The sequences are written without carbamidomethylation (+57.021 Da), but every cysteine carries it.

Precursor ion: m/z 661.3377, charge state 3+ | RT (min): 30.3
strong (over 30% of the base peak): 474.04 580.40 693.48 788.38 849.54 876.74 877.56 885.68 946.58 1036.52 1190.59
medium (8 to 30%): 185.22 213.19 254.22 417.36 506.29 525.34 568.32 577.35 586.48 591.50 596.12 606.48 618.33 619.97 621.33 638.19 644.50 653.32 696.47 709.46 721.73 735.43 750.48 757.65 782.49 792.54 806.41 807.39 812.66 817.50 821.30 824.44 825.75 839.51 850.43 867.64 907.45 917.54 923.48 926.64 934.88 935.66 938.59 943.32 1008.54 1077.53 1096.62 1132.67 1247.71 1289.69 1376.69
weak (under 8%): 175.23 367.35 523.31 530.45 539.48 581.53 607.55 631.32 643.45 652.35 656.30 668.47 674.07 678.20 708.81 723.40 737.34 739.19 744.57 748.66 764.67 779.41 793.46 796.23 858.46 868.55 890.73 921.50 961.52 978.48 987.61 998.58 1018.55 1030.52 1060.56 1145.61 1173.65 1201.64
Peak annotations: y1 (175.23), a2 (185.22), b2 (213.19), y3 (417.36), y8²⁺ (474.04), y4 (580.40), y4+i (581.53), b12²⁺ (596.12), y5 (693.48), y6 (792.54), y6+i (793.46), y15²⁺ (821.30), y7 (849.54), y16²⁺ (885.68), b9 (907.45), y8 (946.58), b10-H2O (1018.55), b10 (1036.52), y10 (1132.67), b12 (1190.59), b13 (1289.69)
Best match: IVEGAHENGEPGVIYLER, firm
Mods: none
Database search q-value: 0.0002
Neutral mass: 1980.991 Da

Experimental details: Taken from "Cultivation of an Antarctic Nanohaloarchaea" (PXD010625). Digestion was done with trypsin. What were the spectra measured on? Orbitrap Fusion Lumos. Expect fragment mass errors of up to 0.5 m/z.